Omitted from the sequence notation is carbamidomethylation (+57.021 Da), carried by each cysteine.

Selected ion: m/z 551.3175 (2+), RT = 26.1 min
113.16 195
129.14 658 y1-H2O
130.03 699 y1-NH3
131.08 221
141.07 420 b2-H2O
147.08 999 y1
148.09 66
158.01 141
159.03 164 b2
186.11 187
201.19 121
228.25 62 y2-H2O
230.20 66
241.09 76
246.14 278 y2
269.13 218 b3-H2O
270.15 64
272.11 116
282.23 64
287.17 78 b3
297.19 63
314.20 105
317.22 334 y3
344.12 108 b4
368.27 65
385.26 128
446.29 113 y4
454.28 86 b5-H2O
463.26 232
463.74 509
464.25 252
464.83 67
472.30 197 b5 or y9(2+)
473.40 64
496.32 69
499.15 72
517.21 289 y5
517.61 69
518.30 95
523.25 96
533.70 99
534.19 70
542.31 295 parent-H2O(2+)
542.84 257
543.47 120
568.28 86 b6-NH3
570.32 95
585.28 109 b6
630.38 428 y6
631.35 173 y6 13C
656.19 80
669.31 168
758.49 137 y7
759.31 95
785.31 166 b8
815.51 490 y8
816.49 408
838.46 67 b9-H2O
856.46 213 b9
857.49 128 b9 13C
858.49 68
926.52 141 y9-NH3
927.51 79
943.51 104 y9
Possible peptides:
- GTQGKIAEAVK - 99%
Mods: none; Elemental formula: C47H84N14O16; Intensity explained: 60%; Cleavages seen: 9 of 10; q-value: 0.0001; Observed mass: 1100.620 Da; Residues whose order the peaks leave open: G1-T2

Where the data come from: The specimen is from Mus musculus. The digesting enzyme was trypsin. Low-resolution MS/MS; allow 0.5 m/z on fragment masses.